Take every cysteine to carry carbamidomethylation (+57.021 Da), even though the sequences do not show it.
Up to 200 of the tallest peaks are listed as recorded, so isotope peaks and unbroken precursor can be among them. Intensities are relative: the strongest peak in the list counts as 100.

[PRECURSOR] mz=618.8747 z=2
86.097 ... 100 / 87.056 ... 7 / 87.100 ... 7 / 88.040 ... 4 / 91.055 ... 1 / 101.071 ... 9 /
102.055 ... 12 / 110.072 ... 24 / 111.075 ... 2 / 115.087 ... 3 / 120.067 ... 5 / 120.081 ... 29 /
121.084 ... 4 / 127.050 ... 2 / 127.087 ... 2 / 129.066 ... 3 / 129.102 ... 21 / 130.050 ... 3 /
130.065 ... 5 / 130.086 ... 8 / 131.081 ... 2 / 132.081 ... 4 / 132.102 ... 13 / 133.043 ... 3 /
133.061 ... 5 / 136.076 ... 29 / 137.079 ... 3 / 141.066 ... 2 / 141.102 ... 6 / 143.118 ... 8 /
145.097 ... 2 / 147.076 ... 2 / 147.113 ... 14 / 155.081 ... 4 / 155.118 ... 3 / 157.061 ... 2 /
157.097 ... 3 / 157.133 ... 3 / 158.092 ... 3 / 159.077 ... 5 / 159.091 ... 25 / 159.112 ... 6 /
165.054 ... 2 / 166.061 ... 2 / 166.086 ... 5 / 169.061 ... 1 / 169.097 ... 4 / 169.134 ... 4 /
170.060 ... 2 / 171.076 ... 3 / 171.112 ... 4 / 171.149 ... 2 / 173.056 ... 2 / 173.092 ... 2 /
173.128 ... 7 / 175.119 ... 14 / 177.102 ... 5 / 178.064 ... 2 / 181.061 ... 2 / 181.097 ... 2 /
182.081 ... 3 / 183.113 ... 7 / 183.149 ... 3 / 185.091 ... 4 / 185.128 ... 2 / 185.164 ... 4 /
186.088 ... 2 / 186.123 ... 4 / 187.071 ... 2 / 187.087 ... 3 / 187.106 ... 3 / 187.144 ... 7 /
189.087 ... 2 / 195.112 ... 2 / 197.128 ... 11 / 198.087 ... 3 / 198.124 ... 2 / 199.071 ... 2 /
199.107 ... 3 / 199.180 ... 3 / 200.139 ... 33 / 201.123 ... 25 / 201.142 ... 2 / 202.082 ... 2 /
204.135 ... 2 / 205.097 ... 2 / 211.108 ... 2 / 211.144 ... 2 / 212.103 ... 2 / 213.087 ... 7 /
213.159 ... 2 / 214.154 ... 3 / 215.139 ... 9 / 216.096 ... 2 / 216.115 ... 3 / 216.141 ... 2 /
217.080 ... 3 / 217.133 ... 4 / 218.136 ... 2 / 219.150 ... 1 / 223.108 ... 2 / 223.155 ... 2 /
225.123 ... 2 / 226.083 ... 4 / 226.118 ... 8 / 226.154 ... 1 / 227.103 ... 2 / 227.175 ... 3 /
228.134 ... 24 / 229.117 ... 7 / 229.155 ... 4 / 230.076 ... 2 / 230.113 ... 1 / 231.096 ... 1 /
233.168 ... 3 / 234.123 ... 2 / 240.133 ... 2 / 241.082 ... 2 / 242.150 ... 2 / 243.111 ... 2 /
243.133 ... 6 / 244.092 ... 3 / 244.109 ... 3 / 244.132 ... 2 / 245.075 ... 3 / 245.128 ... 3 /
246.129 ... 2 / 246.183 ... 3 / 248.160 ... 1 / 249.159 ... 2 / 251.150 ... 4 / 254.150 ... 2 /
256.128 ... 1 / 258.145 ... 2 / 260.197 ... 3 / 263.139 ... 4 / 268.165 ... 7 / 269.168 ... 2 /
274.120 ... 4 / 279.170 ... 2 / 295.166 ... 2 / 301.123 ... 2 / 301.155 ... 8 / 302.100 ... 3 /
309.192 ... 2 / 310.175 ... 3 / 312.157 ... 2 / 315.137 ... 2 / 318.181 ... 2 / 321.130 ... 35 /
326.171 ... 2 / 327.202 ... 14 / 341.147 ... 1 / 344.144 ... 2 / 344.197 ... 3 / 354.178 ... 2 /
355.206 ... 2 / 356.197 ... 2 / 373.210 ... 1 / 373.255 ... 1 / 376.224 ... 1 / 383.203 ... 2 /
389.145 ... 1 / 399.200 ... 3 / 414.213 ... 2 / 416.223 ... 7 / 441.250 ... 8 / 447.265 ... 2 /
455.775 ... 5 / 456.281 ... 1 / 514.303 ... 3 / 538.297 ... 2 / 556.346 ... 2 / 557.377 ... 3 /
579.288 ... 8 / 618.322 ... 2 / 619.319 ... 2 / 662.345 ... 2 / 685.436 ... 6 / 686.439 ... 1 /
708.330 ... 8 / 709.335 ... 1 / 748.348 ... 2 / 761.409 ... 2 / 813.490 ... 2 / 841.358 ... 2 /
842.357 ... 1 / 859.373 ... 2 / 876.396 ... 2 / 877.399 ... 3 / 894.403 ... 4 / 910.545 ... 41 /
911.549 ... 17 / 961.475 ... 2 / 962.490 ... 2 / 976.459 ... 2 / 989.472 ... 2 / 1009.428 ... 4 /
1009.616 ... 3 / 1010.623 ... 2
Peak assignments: 175.119 = y1, 373.255 = y3, 557.377 = y5, 685.436 = y6, 813.490 = y7, 910.545 = y8, 455.775 = y8^2+, 1009.616 = y9, 228.134 = b2, 327.202 = b3, 158.092 = y1-NH3, 447.265 = y8-NH3^2+, 211.108 = b2-NH3, 309.192 = b3-H2O, 310.175 = b3-NH3, 87.056 = a1, 200.139 = a2, 354.178 = int. PQQ, 538.297 = int. PQQAL, 86.097 = imm L/I, 101.071 = imm Q, 87.100 = imm L/I 13C, 201.142 = a2 13C, 456.281 = y8^2+ 13C, 686.439 = y6 13C, 911.549 = y8 13C, 1010.623 = y9 13C
Top candidate: NLVPQQALVVR
Probability correct: 0.99
Chemical formula: C55H97N17O15
Mass error: -0.1 ppm
Neutral mass: 1235.735 Da

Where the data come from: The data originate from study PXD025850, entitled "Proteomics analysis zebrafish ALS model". Organism: Danio rerio. The sample: material: whole larvae; time: 6 days post fertilization. Proteins were digested with trypsin. The data come from Q Exactive.